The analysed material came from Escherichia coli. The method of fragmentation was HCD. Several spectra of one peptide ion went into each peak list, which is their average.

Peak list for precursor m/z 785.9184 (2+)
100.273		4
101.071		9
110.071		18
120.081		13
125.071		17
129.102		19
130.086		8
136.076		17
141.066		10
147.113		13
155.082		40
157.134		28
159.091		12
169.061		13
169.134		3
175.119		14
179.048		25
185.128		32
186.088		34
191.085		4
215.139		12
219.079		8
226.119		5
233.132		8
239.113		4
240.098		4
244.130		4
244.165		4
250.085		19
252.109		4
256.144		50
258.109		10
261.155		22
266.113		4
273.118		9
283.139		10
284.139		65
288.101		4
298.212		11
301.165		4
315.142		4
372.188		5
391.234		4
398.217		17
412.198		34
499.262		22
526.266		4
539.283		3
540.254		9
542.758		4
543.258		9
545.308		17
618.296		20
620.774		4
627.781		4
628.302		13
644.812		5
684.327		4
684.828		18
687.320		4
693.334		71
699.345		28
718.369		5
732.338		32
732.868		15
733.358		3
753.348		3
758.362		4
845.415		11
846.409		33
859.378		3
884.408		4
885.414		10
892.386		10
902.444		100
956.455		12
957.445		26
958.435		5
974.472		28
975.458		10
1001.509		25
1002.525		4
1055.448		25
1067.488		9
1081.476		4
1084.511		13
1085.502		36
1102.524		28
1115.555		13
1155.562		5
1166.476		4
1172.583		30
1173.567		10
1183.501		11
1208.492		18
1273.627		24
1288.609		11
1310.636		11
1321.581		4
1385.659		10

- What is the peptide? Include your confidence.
  AILTGNVGINGGNSGAR
Certainty: confident, 99%

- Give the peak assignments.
  175.119: y1 +R
618.296: y7
732.338: y8 +N
845.415: y9 +I
902.444: y10 +G
1001.509: y11 +V
1115.555: y12 +N
1172.583: y13 +G
1273.627: y14 +T
185.128: b2 +AI
298.212: b3 +L
543.258: y6-H2O
885.414: y10-NH3
1155.562: y13-NH3
157.134: a2
273.118: internal-TGN
372.188: internal-TGNV
1002.525: y11 isotope
1173.567: y13 isotope

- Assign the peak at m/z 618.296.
  m/z 618.296 = y7; the last 7 residues (GGNSGAR), charge 1+.

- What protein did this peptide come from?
  Dimethyl sulfoxide reductase DmsA (dmsA, P18775), residues 405 to 421.